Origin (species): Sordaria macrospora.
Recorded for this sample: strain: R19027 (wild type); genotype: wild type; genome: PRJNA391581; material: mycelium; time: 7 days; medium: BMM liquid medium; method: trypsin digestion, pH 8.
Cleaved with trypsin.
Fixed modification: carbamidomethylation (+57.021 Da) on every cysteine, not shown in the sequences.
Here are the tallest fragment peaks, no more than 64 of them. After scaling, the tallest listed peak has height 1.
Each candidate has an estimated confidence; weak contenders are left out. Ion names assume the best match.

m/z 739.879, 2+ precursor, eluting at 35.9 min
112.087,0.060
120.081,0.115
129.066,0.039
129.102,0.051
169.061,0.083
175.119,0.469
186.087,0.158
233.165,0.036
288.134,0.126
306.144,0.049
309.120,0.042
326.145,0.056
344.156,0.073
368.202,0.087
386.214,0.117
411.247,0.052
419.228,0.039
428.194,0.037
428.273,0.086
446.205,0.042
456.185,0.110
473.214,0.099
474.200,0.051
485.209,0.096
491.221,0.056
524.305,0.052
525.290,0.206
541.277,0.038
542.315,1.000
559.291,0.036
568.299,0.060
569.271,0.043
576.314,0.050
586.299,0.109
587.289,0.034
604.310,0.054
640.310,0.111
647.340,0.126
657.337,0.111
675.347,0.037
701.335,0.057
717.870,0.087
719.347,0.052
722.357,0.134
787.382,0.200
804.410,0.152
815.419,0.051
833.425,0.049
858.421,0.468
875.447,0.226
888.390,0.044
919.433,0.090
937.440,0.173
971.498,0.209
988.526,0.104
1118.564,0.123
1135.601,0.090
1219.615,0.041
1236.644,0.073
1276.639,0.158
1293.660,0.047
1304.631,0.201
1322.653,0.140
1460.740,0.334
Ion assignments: y1 at 175.119, y3 at 428.273, y4 at 542.315, y5 at 657.337, y6 at 804.410, y7 at 875.447, y8 at 988.526, y9 at 1135.601, y9 2+ at 568.299, y10 at 1236.644, y11 at 1293.660, y11 2+ at 647.340, b2 at 186.087, b4 at 344.156, b5 at 491.221, b6 at 604.310, b7 at 675.347, b9 at 937.440, b12 at 1304.631, y3-NH3 at 411.247, y4-H2O at 524.305, y4-NH3 at 525.290, y5-NH3 at 640.310, y6-NH3 at 787.382, y7-NH3 at 858.421, y8-NH3 at 971.498, y9-NH3 at 1118.564, y9-H2O 2+ at 559.291, y10-NH3 at 1219.615, y11-NH3 at 1276.639, b2-NH3 at 169.061, b4-H2O at 326.145, b5-H2O at 473.214, b5-NH3 at 474.200, b6-H2O at 586.299, b6-NH3 at 587.289, b9-H2O at 919.433, a6 at 576.314, int(GTF-H2O) at 288.134, int(GTF) at 306.144, int(NPR) at 368.202, int(GTFI) at 419.228, R-NH3 immonium at 112.087, F immonium at 120.081
Peptide: GQGTFIAFDNPRR
P(correct): 0.99
Alternative assignments: -
Chemical formula: C65H99N21O19; Theoretical neutral mass: 1477.7426 Da; Explained intensity: 79%; Backbone bonds with an ion: 10 of 12; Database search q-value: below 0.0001; Protein match: 4-aminobutyrate aminotransferase (SMACR_01953, A0A8S8ZN27); Residues: 454-466; Taxon: Sordaria macrospora; Residues whose order the peaks leave open: G1-Q2, P11-R12